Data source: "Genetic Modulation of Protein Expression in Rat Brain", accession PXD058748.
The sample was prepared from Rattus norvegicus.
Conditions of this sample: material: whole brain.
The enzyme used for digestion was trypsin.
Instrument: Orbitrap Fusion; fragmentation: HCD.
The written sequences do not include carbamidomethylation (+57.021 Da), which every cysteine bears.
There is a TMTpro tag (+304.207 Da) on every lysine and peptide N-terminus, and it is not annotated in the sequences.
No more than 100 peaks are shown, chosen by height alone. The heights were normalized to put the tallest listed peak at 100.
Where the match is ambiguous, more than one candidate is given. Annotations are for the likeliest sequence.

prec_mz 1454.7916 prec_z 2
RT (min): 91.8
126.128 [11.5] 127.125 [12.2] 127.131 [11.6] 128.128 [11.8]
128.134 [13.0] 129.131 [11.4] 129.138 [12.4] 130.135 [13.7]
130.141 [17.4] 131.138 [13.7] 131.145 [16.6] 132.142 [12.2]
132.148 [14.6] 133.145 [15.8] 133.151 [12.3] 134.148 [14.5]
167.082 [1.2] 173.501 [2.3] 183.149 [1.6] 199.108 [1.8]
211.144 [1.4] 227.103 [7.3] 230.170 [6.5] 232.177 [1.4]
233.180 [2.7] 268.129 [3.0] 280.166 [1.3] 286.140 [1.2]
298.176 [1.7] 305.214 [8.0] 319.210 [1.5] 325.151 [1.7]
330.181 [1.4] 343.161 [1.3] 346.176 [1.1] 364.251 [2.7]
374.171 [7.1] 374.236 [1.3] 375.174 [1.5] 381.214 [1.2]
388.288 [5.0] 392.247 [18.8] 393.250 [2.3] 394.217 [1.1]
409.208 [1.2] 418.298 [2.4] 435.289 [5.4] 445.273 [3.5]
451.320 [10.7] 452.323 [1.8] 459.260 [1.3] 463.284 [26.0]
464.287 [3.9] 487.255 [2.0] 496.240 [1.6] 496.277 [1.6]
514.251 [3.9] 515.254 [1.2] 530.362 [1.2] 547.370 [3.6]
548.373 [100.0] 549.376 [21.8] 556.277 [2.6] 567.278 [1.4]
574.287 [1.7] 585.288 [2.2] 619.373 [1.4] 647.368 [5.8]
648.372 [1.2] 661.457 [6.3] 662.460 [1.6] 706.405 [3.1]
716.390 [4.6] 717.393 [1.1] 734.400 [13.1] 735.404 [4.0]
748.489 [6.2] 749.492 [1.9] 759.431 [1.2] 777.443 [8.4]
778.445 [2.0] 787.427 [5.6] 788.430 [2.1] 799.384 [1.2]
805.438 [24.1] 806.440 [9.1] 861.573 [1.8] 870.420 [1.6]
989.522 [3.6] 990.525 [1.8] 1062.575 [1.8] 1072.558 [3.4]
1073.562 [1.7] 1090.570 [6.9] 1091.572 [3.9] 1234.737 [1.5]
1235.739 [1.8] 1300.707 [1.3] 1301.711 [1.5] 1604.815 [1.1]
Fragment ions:
548.373  y2+
463.284  b2+
805.438  b6+
549.376  y2+ 13C
392.247  b1+
130.141  reporter
131.145  reporter
133.145  reporter
132.148  reporter
134.148  reporter
130.135  reporter
131.138  reporter
734.400  b5+
128.134  reporter
129.138  reporter
133.151  reporter
127.125  reporter
132.142  reporter
128.128  reporter
127.131  reporter
126.128  reporter
129.131  reporter
451.320  y1+
806.440  b6+ 13C
777.443  a6+
305.214  tag ion
227.103  internal-PE
374.171  internal-PEF
1090.570  b9+
661.457  y3+
748.489  y4+
647.368  b4+
787.427  b6-H2O+
435.289  a2+
716.390  b5-H2O+
735.404  b5+ 13C
514.251  internal-PLSTD
464.287  b2+ 13C
1091.572  b9+ 13C
989.522  b8+
445.273  b2-H2O+
1072.558  b9-H2O+
706.405  a5+
268.129  internal-PST-H2O
364.251  a1+
393.250  b1+ 13C
585.288  internal-PLSTDA
788.430  b6-H2O+ 13C
778.445  a6+ 13C
487.255  internal-PEFL
749.492  y4+ 13C
199.108  internal-TP
452.323  y1+ 13C
861.573  y5+
1235.739  y8+ 13C
1062.575  a9+
990.525  b8+ 13C
574.287  internal-PEFLS
1073.562  b9-H2O+ 13C
298.176  internal-PLS
183.149  internal-PL-CO
662.460  y3+ 13C
496.277  internal-PSTPL
1234.737  y8+
1301.711  b11+ 13C
375.174  internal-PEF 13C
211.144  internal-PL
619.373  a4+
1300.707  b11+
280.166  internal-PLS-H2O
343.161  internal-APSS
515.254  internal-PLSTD 13C
286.140  internal-PST
648.372  b4+ 13C
530.362  y2-H2O+
717.393  b5-H2O+ 13C
Assignment: SAPSSAPSTPLSTDAPEFLSIPK
Reliability: firm
Other possibilities: -
Modifications: only the fixed ones
Elemental formula: C118[13C]14H212N26[15N]4O42
Precursor mass error: -1.4 ppm
Explained intensity: 93%
Bonds covered: 14 of 22
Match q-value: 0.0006